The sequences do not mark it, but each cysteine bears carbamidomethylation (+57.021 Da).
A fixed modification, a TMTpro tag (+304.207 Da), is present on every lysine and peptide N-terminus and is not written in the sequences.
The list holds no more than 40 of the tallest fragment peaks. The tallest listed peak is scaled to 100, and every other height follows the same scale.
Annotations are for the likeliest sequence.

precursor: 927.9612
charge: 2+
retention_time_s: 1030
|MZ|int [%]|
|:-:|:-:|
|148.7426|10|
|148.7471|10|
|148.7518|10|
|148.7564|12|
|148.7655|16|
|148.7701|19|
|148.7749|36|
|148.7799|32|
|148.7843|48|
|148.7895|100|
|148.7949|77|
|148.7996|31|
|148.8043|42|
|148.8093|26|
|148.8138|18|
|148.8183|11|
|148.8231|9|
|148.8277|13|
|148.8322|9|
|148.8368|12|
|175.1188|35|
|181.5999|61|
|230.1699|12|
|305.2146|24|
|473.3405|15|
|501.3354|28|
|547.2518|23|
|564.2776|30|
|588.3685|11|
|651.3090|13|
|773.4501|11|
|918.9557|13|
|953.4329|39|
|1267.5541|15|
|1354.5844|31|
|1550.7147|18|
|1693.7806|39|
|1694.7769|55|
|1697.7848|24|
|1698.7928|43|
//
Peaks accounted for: [(175.1188, "y1+"), (305.2146, "cleaved tag"), (473.3405, "a2+"), (501.3354, "b2+"), (547.2518, "y4-NH3+"), (564.2776, "y4+"), (588.3685, "b3+"), (651.3090, "y5+"), (773.4501, "b5+"), (918.9557, "precursor-H2O++"), (953.4329, "y8+"), (1267.5541, "y11+"), (1354.5844, "y12+")]
Candidates:
  PVSGQESSQSPYER, probability 99%
Modified residues: only the fixed ones
Elemental formula: C72[13C]7H124N20[15N]2O29
Mass error: -0.1 ppm
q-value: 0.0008
Protein match: Protein transport protein Sec31A (Sec31a, Q3UPL0)
Protein's organism: Mus musculus
Observed mass: 1853.908 Da
Residues whose order the peaks leave open: P1-V2, G4-Q5, S7-Q9, P11-E13

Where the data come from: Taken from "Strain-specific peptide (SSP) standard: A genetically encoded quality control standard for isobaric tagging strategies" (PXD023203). Organism(s): Mus musculus. Digestion protease: trypsin. These are HCD spectra acquired on Orbitrap Eclipse.